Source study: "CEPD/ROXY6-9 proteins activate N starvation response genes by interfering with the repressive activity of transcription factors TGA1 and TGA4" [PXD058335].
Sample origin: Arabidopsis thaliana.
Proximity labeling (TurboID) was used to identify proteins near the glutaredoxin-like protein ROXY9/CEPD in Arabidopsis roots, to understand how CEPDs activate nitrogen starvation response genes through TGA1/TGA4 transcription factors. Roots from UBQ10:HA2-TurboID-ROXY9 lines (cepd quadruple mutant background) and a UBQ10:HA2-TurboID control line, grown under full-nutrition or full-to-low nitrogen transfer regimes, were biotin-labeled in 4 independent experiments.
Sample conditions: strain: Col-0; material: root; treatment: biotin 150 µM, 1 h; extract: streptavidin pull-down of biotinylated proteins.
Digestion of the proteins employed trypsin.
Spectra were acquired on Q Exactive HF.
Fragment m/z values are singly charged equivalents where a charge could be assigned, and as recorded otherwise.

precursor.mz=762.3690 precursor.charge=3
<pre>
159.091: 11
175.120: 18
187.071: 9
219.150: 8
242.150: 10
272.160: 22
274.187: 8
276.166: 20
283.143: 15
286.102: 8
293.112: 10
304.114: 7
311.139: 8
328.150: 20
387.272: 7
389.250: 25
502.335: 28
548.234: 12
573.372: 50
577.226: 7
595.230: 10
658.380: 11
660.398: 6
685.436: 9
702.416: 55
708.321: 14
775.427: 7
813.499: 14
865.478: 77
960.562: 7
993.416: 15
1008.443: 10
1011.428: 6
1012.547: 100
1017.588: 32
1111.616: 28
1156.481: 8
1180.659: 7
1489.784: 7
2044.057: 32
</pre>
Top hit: TSDAGYLSESYVFYEAILTR 0.99
PTMs: none
Molecular formula: C104H153N23O35
Error: -2.1 ppm
Measured neutral mass: 2284.085 Da
Order taken from the database: T1-D3, A4-L7, S8-S10
Peak assignments:
  175.120 y1
  276.166 y2
  389.250 y3
  502.335 y4
  573.372 y5
  702.416 y6
  865.478 y7
  1012.547 y8
  1111.616 y9
  304.114 b3
  708.321 b7
  1011.428 b10
  286.102 b3-H2O
  577.226 b6-H2O
  993.416 b10-H2O
  1156.481 b11-H2O
  187.071 DA internal
  283.143 FY-CO internal
  293.112 YE internal
  311.139 FY internal